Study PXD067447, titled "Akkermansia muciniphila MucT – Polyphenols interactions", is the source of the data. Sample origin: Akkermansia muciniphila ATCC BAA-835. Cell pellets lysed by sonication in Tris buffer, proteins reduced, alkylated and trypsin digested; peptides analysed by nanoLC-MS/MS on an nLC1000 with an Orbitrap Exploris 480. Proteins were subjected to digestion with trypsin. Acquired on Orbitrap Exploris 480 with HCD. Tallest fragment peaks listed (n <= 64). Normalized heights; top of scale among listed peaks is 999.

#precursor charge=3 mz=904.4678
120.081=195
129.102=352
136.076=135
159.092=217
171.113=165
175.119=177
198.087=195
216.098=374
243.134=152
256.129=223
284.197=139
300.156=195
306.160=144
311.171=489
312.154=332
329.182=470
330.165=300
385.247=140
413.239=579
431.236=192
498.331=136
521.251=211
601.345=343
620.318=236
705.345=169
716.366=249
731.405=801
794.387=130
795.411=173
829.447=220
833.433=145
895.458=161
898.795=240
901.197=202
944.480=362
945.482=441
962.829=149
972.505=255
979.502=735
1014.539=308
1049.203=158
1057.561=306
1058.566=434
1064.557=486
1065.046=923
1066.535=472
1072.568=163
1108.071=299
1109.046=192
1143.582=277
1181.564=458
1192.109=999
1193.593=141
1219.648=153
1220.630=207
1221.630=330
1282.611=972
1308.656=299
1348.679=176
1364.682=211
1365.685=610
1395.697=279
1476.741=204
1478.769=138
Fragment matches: 120.081 [imm. F], 129.102 [y1-H2O], 159.092 [imm. W], 198.087 [b2-H2O], 216.098 [b2], 256.129 [int. PAS], 311.171 [b3-H2O], 312.154 [b3-NH3], 329.182 [b3], 731.405 [y6], 795.411 [y13++], 898.795 [prec-NH3+++], 972.505 [y16++], 1064.557 [y18++], 1072.568 [y9], 1108.071 [y19++], 1143.582 [y20++], 1192.109 [y21++], 1219.648 [y10], 1348.679 [y11], 1476.741 [y12]
Rank 1: QSLPASPSPAWIQEFNNLPETTRK
Probability: 0.99
Mods: none
Formula: C121H187N33O38
Calculated mass: 2710.3715 Da
Error: +3.7 ppm
Intensity explained: 36%
Bonds covered: 12 of 23
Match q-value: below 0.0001
Protein match: TPR repeat-containing protein (Amuc_0316, B2UMV2)
Residues: 22-45
Neutral mass: 2710.382 Da
Order not shown by the fragments: Q1-S2, P7-S8, P9-W11, N16-L18, P19-K24
Probably mixed in: IGIEITDSPYVVTNMR, charge 2, m/z 904.46; its peaks: 171.113 [b2], 175.119 [y1], 284.197 [b3], 306.160 [y2], 413.239 [b4], 521.251 [y4], 620.318 [y5], 979.502 [y8], 1066.535 [y9], 1181.564 [y10], 1282.611 [y11], 1395.697 [y12]